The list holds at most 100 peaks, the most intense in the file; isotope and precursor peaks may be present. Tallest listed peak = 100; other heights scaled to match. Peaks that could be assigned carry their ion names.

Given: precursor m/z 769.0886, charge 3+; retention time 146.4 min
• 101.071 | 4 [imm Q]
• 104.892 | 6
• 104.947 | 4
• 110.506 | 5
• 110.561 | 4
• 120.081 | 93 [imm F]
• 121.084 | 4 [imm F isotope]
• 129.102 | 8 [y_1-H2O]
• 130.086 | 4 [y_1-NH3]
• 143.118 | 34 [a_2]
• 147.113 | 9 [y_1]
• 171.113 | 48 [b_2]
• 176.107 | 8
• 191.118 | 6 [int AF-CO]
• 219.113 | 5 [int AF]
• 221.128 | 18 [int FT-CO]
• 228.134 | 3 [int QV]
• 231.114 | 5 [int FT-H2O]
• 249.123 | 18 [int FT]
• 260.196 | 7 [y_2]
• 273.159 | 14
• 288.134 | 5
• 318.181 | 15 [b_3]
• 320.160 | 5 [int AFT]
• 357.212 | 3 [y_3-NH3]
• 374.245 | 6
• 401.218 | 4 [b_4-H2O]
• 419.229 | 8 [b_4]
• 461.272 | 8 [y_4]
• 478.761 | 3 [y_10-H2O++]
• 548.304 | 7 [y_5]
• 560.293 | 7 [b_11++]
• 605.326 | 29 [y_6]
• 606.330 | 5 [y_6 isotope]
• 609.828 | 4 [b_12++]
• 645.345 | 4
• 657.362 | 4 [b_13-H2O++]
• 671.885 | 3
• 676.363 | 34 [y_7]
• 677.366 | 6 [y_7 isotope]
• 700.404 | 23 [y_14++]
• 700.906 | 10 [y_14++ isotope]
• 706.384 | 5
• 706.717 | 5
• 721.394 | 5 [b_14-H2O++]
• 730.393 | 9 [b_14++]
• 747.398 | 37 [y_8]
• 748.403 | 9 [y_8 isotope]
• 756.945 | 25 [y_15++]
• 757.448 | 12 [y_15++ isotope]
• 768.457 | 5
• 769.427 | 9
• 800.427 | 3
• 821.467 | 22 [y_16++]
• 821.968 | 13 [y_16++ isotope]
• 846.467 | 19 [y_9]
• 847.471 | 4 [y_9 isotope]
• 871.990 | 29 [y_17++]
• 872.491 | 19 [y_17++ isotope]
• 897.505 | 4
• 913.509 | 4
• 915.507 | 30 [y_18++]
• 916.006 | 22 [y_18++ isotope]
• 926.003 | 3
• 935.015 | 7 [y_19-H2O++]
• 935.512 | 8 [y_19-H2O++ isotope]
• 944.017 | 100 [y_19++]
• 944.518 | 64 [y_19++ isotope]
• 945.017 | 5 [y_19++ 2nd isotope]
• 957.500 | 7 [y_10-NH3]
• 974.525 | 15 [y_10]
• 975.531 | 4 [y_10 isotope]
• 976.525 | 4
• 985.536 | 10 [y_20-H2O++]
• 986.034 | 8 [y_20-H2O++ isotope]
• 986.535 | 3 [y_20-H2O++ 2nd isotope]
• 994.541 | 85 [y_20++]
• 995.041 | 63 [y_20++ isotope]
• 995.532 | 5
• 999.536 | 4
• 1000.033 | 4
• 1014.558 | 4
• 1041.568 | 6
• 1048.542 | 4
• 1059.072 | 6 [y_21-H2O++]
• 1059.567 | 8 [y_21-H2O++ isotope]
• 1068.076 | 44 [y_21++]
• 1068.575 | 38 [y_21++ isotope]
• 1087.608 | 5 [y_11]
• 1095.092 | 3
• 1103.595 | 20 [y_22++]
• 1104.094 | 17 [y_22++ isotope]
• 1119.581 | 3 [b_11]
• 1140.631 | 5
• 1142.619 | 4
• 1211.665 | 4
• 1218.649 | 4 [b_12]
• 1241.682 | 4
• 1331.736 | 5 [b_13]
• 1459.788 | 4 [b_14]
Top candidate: VAFTGSTEIGRVIQVAAGSSNLK
Confidence: 99%
Mods: none
Calculated mass: 2304.2438 Da
Precursor error: +0.1 ppm
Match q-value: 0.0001

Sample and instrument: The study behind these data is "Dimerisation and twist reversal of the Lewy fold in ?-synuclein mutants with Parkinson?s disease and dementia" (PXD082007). The biological material was derived from Homo sapiens. Recorded for this sample: material: brain; extract: sarkosyl-insoluble fraction; method: label-free LC-MS/MS, Q Exactive Plus. Peptides were generated by digestion with trypsin. Fragmentation type: HCD.